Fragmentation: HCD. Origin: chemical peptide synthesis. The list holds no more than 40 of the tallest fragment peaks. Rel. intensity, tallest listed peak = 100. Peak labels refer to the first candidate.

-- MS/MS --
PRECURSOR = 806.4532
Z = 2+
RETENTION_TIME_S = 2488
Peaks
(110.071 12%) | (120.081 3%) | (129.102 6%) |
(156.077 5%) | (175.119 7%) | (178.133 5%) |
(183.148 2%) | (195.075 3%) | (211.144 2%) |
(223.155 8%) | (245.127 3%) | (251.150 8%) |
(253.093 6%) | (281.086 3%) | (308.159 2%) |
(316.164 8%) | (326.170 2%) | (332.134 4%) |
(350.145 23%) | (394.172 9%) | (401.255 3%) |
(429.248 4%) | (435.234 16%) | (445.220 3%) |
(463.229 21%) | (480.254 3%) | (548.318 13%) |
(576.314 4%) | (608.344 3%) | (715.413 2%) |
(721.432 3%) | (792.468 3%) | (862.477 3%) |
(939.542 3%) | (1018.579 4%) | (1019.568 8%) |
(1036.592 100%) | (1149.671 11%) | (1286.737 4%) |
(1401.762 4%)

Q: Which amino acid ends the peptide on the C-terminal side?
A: R, arginine.

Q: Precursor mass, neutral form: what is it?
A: From (m/z − 1.00728) × 2 we get 1610.892 Da.

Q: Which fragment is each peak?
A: y1 +R (175.119), y4 +SAF (480.254), y5 +K (608.344), y6 +L (721.432), y7 +A (792.468), y8 +F (939.542), y9 +P (1036.592), y10 +L (1149.671), y11 +H (1286.737), y12 +D (1401.762), b2 +IP (211.144), b3 +D (326.170), b4 +H (463.229), b5 +L (576.314), y9-H2O (1018.579), y9-NH3 (1019.568), b3-H2O (308.159), b4-H2O (445.220), a2 (183.148), a4 (435.234), a5 (548.318), internal-HL-CO (223.155), internal-PF (245.127), internal-HL (251.150), internal-DH (253.093), internal-PFA (316.164), internal-PDH (350.145), internal-LPFA (429.248), imm. H (110.071), imm. F (120.081)

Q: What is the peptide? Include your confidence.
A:
1) IPDHLPFALKSAFR: near certain

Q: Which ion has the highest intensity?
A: You are looking at y9 at m/z 1036.592, which corresponds to the last 9 residues (PFALKSAFR), charge 1+.